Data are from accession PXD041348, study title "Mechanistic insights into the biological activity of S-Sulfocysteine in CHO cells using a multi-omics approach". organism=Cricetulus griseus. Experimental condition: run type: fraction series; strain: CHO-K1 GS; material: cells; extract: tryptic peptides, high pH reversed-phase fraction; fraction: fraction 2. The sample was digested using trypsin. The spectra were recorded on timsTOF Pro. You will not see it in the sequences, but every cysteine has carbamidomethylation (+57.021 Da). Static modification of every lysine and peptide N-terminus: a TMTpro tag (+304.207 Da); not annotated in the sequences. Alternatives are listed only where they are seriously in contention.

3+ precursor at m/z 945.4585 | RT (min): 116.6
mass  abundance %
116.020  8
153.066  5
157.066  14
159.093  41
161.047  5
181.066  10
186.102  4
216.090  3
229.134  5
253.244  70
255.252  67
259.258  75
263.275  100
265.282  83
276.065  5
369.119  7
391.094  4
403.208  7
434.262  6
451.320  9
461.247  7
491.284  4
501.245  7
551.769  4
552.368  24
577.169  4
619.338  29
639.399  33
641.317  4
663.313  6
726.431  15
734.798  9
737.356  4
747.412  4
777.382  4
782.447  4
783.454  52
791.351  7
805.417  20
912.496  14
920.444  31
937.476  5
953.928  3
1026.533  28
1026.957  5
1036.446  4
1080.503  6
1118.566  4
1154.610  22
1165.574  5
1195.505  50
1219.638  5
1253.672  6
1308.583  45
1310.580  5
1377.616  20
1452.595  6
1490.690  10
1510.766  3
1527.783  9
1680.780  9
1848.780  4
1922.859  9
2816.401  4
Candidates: {"EGQWDCDICLVQNEGSSTK": "99%"}
Formula: C106[13C]14H190N28[15N]4O42S2
Stretches of unproven order: C6-D7, C9-L10
Marked peaks: 783.454: y5, 1195.505: b7, 1308.583: b8, 159.093: immonium W, 639.399: y3, 920.444: b5, 619.338: b3, 1026.533: y7, 552.368: y2, 1154.610: y8, 805.417: b4, 726.431: y4, 912.496: y6, 451.320: y1, 1680.780: b11, 1922.859: b13, 1253.672: y9, 434.262: b1, 276.065: internal-DC, 391.094: internal-DCD, 491.284: b2, 577.169: internal-WDCD